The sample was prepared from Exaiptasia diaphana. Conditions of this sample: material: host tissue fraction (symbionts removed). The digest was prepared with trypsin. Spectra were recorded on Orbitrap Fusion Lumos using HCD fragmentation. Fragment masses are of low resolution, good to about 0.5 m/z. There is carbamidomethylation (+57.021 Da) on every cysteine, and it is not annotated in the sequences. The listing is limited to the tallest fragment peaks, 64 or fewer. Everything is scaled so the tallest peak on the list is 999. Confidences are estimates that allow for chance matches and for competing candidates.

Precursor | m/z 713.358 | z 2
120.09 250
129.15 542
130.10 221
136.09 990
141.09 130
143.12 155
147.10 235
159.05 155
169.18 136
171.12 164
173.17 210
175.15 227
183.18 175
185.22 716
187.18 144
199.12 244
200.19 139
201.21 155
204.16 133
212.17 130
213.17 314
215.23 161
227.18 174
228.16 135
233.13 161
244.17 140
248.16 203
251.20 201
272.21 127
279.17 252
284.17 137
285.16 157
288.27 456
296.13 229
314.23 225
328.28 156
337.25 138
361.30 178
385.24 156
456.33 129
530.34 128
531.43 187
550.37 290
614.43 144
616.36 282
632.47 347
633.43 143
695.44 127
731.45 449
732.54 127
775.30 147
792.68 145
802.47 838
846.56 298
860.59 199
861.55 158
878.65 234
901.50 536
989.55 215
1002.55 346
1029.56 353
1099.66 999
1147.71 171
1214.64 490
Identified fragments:
y1-H2O: 129.15
y7: 731.45
y6: 632.47
b2: 279.17
y1: 147.10
y9: 989.55
y2: 248.16
a2: 251.20
y8: 860.59
y5: 531.43
y3: 361.30
y11: 1147.71
y6-H2O: 614.43
y6 isotope: 633.43
y4-H2O: 456.33
b6: 695.44
y7 isotope: 732.54
Suggested sequence: YDGTEEVTGIITK
Estimated confidence: 0.99
Calculated monoisotopic mass: 1424.7035 Da; Intensity explained: 23%; Protein match: Uncharacterized protein (A0A913YS67); Species: Exaiptasia diaphana; Observed mass: 1424.701 Da